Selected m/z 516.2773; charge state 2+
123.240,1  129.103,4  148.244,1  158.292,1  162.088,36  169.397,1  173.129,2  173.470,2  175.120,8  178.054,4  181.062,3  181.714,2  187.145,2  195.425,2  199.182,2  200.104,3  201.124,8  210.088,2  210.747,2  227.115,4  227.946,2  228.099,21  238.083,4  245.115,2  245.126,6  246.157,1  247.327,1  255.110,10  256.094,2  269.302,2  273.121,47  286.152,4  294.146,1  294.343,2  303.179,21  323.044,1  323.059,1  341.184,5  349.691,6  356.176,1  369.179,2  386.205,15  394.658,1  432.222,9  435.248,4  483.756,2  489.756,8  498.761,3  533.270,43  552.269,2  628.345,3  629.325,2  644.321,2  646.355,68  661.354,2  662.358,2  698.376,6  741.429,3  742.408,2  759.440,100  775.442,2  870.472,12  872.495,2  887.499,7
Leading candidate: (cam)-SQLLTEQR
Chance of being right: 80%
Close rivals: none of these (confidence 20%)
Assigned peaks:
| m/z | ion |
|---|---|
| 759.440 | y(6) |
| 646.355 | y(5) |
| 273.121 | b(2) |
| 533.270 | y(4) |
| 303.179 | y(2) |
| 386.205 | b(3) |
| 870.472 | y(7)-NH3 |
| 255.110 | b(2)-H2O |
| 432.222 | y(3) |
| 175.120 | y(1) |
| 887.499 | y(7) |
| 245.126 | a(2) |
| 435.248 | y(7)-H2O++ |
| 286.152 | y(2)-NH3 |
| 741.429 | y(6)-H2O |
| 628.345 | y(5)-H2O |
| 742.408 | y(6)-NH3 |
| 369.179 | b(3)-NH3 |
| 256.094 | b(2)-NH3 |
| 629.325 | y(5)-NH3 |

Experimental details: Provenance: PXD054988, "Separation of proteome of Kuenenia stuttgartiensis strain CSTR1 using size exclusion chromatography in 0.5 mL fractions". Derived from Candidatus Kuenenia stuttgartensis. Experimental condition: run type: fraction series; strain: CSTR1; material: cell extract; extract: size exclusion fraction F18 (0.5 mL); fraction: F18. The protease used was trypsin. Acquisition details: instrument Orbitrap Fusion, fragmentation HCD.